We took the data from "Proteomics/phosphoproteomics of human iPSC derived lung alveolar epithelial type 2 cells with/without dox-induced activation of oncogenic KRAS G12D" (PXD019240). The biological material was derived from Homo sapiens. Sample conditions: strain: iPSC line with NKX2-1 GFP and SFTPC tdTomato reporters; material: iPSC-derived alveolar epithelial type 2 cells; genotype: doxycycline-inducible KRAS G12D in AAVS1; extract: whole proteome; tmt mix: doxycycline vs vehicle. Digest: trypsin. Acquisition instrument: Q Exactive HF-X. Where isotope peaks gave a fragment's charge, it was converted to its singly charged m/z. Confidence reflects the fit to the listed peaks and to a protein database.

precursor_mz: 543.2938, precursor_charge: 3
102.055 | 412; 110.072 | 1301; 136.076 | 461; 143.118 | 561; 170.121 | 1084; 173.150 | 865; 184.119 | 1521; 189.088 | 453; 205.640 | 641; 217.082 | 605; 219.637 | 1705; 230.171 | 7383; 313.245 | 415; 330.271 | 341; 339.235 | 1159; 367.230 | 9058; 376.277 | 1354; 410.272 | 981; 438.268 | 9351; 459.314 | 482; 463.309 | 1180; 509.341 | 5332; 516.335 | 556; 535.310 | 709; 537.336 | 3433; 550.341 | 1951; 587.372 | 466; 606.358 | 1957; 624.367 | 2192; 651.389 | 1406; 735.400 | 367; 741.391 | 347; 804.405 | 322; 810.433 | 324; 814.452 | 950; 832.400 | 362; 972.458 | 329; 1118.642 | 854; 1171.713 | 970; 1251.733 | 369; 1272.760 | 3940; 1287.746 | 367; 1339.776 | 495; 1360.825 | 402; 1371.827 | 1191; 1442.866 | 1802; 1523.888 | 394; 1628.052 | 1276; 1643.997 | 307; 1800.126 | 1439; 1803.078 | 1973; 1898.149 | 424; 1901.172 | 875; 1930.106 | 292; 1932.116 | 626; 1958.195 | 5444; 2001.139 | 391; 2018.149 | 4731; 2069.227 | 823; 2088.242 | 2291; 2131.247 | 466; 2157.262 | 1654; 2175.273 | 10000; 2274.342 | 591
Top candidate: [TMT6plex]-SFAHC[Carbamidomethyl]ASVYK[TMT6plex] 0.90
PTMs: a TMT 6/10/11-plex tag on the N-terminus, carbamidomethylation on C5 and a TMT 6/10/11-plex tag on K10 | Monoisotopic mass: 1626.8594 Da | Share of listed intensity explained: 11% | Bond coverage: 3 of 9 | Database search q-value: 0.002 | From protein: Mitochondrial Rho GTPase 2 (RHOT2, Q8IXI1) | Residues: 500-509 | Protein's organism: Homo sapiens
Annotated peaks:
230.171: cleaved tag
376.277: y1
110.072: imm(H)
535.310: b3
136.076: imm(Y)
832.400: b5
972.458: b7-H2O
804.405: a5